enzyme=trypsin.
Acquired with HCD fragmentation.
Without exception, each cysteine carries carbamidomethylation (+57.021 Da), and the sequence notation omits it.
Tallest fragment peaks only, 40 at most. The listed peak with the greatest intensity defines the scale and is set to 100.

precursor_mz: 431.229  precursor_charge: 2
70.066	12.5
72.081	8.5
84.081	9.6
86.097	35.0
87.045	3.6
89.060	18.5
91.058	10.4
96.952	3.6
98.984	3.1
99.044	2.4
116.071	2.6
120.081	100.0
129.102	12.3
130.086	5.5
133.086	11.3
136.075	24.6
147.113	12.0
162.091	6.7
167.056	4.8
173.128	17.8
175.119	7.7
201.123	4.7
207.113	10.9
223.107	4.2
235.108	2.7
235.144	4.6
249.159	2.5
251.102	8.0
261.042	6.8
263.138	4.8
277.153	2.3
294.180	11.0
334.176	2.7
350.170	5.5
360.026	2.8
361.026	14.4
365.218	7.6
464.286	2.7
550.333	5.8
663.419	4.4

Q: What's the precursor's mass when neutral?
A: 860.443 Da [(m/z − 1.00728) × 2].

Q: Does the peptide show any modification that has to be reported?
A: The answer is no.

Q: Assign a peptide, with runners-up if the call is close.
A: FSYVAFK
Confidence: 0.99

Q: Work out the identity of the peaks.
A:
  147.113 y1
  294.180 y2
  365.218 y3
  464.286 y4
  235.108 b2
  129.102 y1-H2O
  130.086 y1-NH3
  277.153 y2-NH3
  207.113 a2
  223.107 internal SY-CO
  235.144 internal YV-CO
  251.102 internal SY
  263.138 internal YV
  334.176 internal YVA
  350.170 internal SYV
  72.081 V immonium
  84.081 K-NH3 immonium
  120.081 F immonium
  136.075 Y immonium

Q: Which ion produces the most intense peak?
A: It is F immonium at m/z 120.081: the immonium ion of phenylalanine.